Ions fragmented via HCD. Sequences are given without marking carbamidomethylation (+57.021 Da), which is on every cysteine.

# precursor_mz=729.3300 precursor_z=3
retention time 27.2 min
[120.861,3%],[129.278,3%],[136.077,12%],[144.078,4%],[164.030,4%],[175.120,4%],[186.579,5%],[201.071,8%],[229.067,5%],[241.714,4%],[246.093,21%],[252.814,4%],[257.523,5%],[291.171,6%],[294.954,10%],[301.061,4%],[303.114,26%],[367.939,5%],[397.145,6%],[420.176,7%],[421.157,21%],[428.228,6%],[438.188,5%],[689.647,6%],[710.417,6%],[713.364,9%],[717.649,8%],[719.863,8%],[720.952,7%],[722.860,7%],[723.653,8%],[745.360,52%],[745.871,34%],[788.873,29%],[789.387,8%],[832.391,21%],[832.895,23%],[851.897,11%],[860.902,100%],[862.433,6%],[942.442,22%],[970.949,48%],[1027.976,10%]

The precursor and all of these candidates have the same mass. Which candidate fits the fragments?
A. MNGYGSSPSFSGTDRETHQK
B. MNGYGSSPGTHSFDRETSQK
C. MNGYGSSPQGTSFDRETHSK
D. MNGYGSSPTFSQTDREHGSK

Option D, MNGYGSSPTFSQTDREHGSK. Matched b and y ions: 9 for A, 9 for B, 9 for C and 12 for D.

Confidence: high, 99%
Identified fragments: 136.077 -> Y immonium | 229.067 -> b2-NH3 | 246.093 -> b2 | 291.171 -> y3 | 303.114 -> b3 | 428.228 -> y4 | 713.364 -> y6 | 723.653 -> precursor-NH3+++ | 745.360 -> y13++ | 788.873 -> y14++ | 832.391 -> y15++ | 832.895 -> y15++ 13C | 851.897 -> y16-H2O++ | 860.902 -> y16++ | 942.442 -> y17++ | 970.949 -> y18++ | 1027.976 -> y19++